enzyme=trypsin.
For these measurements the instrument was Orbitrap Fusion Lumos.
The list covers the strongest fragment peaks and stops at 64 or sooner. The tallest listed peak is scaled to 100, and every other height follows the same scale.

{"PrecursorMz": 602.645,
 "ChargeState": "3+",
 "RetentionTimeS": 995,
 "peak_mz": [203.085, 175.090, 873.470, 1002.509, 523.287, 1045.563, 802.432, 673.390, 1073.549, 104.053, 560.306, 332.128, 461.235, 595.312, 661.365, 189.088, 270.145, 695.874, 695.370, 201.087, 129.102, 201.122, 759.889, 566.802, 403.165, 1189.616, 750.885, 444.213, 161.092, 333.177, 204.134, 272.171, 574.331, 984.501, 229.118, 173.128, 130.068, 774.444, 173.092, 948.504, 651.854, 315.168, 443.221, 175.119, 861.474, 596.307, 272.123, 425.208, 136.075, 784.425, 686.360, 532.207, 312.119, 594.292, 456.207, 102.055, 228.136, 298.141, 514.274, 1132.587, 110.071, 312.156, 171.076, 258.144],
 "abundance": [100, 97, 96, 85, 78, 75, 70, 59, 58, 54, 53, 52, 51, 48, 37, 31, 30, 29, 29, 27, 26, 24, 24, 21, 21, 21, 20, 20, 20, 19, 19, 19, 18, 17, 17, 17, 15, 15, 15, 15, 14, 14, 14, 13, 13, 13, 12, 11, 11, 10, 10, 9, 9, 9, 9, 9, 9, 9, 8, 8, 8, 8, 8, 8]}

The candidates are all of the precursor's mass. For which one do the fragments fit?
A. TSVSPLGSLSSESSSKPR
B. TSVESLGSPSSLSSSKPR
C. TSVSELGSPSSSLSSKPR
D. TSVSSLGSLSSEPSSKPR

Best fit: B

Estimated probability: 0.99
Matched peaks:
102.055 immonium E
161.092 a2
171.076 b2-H2O
175.119 y1
189.088 b2
258.144 int(SLG)
270.145 b3-H2O
272.123 int(SPS)
272.171 y2
514.274 y10-H2O++
523.287 y10++
566.802 y11++
574.331 y5
595.312 y12++
651.854 y13++
661.365 y6
686.360 y14-H2O++
695.370 y14++
695.874 y14++ isotope
750.885 y15-H2O++
759.889 y15++
774.444 y7
861.474 y8
948.504 y9
1045.563 y10
1132.587 y11
1189.616 y12